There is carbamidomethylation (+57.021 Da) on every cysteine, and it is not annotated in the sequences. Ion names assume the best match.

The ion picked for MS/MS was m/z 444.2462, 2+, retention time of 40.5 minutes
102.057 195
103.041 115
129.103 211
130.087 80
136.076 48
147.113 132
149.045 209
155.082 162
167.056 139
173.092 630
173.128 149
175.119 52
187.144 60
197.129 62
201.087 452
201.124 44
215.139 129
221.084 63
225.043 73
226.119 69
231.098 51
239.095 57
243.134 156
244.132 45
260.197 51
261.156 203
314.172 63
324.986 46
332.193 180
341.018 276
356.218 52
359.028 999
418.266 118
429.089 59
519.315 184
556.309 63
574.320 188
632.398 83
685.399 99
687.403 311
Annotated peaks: 129.103 = y1-H2O, 130.087 = y1-NH3, 147.113 = y1, 173.092 = a2, 201.087 = b2, 244.132 = y2-NH3, 261.156 = y2, 314.172 = b3, 332.193 = y3, 356.218 = int. LEL, 556.309 = y5-H2O, 574.320 = y5, 687.403 = y6
Possible identities:
1) AELELANK (99%)
Elemental formula: C38H66N10O14
Monoisotopic mass: 886.4760 Da
Precursor error: +2.1 ppm
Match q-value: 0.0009
Neutral mass: 886.478 Da
Stretches of unproven order: A1-E2, E4-L5

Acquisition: Digestion of the proteins employed trypsin. Instrument: Q Exactive HF; fragmentation: HCD.